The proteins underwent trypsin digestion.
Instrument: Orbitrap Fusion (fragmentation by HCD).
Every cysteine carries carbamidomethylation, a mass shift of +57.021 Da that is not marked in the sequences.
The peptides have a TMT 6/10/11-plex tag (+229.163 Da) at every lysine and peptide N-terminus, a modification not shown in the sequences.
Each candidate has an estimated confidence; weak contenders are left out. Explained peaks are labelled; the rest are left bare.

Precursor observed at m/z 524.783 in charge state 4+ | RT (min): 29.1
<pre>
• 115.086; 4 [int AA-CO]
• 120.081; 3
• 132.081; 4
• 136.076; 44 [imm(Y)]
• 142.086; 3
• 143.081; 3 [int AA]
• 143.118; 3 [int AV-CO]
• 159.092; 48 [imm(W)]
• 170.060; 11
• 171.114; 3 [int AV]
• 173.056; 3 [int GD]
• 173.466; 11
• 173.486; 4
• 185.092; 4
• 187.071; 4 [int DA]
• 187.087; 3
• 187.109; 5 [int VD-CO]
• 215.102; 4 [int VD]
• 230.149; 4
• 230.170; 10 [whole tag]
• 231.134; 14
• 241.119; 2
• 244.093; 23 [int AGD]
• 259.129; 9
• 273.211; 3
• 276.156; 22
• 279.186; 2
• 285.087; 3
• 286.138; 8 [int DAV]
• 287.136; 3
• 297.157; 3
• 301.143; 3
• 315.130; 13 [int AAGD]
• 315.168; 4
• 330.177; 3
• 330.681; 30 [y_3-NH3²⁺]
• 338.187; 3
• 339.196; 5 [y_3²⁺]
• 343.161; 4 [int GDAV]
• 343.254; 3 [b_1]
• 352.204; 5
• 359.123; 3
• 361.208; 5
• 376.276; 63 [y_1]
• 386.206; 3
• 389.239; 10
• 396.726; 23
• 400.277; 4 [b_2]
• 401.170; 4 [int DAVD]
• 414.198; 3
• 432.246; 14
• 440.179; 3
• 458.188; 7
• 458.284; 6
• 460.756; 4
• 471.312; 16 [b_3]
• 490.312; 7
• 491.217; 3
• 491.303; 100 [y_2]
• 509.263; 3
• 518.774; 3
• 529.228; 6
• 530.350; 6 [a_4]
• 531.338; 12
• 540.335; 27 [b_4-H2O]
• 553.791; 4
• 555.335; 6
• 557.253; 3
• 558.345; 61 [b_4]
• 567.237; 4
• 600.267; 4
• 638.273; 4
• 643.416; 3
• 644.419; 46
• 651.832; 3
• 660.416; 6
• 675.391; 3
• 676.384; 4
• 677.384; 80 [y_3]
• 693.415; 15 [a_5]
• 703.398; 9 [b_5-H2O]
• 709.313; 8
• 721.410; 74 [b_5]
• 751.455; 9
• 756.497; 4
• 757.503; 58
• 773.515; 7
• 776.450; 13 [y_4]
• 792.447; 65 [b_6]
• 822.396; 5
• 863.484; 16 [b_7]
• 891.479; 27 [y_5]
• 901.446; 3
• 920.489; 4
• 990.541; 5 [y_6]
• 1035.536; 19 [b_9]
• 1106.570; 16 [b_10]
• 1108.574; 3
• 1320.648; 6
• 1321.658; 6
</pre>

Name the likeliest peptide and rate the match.
LGASYAAGDAVDVWDK
Estimated probability: 0.99

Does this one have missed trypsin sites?
No missed cleavages.